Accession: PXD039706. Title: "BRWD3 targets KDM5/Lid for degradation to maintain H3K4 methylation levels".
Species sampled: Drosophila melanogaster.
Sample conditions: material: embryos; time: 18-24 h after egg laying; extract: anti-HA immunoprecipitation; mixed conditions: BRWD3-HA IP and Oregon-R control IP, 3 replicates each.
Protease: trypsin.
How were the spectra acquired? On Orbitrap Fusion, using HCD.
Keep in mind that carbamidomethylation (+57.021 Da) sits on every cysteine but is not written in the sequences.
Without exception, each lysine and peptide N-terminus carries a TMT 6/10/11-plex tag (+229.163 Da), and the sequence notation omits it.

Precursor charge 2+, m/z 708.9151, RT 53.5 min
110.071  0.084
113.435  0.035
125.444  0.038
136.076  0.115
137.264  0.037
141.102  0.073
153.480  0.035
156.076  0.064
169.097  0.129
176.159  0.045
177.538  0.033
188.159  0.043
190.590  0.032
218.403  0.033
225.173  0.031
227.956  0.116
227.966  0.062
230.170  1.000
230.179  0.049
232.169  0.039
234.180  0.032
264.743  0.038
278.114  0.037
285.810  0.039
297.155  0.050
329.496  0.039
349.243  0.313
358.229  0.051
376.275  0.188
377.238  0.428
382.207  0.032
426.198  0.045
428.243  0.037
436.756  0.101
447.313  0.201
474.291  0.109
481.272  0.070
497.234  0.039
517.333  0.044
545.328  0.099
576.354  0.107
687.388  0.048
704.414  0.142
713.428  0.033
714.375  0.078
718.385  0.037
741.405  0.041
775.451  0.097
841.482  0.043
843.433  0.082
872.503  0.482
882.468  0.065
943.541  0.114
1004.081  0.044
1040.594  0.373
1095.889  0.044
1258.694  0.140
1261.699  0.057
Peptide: FPAPAQEAK - 99%
Mods: only the fixed ones
Precursor error: -1.6 ppm
Explained intensity: 70%
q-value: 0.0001
Source protein: EG:8D8.1 protein (fs(1)N, O76904)
Taxon: Drosophila melanogaster
Precursor neutral mass: 1415.816 Da
Residues the ladder does not order: none
Peak identities:
ion	m/z
whole tag	230.170
y6	872.503
b1	377.238
y8	1040.594
a1	349.243
y2	447.313
y1	376.275
y4	704.414
int. PA	169.097
y7	943.541
b2	474.291
y3	576.354
y6 2+	436.756
b3	545.328
y5	775.451
int. PA-CO	141.102
int. PAQ	297.155
y4-NH3	687.388
int. PAQE	426.198
a3	517.333
b6	841.482
int. PAQEA	497.234
y6-NH3 2+	428.243